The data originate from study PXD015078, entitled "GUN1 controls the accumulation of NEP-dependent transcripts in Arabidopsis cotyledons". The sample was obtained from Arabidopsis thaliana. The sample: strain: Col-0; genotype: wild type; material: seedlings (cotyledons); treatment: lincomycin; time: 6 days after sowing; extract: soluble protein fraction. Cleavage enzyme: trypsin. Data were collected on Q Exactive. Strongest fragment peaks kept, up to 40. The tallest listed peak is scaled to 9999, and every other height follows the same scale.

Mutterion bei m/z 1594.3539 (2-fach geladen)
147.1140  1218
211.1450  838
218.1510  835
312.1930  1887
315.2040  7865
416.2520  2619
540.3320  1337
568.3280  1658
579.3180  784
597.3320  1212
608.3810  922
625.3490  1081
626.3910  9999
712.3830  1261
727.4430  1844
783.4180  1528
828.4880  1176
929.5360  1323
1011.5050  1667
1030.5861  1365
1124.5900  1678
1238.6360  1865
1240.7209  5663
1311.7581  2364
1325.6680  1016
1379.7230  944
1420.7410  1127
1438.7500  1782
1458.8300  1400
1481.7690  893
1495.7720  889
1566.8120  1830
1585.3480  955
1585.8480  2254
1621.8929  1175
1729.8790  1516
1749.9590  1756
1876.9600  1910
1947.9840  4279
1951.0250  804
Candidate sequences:
#1 IIGFHGSAGGNLNSLGAYFAPLTTTTPLTPAK (prob. 0.99)
Chemical formula: C146H227N37O43
Matched intensity: 94%
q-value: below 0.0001
Observed mass: 3186.693 Da
Peak labels:
147.1140  1218 y1
211.1450  838 int PL
218.1510  835 y2
312.1930  1887 int PLT
315.2040  7865 y3
416.2520  2619 y4
540.3320  1337 a5
568.3280  1658 b5
579.3180  784 ?
597.3320  1212 ?
608.3810  922 y6-H2O
625.3490  1081 b6
626.3910  9999 y6
712.3830  1261 b7
727.4430  1844 y7
783.4180  1528 b8
828.4880  1176 y8
929.5360  1323 y9
1011.5050  1667 b11
1030.5861  1365 y10
1124.5900  1678 b12
1238.6360  1865 b13
1240.7209  5663 y12
1311.7581  2364 y13
1325.6680  1016 b14
1379.7230  944 ?
1420.7410  1127 b15-H2O
1438.7500  1782 b15
1458.8300  1400 y14
1481.7690  893 ?
1495.7720  889 b16
1566.8120  1830 b17
1585.3480  955 precursor-H2O²⁺
1585.8480  2254 precursor-NH3²⁺
1621.8929  1175 y15
1729.8790  1516 b18
1749.9590  1756 y17
1876.9600  1910 b19
1947.9840  4279 b20
1951.0250  804 ?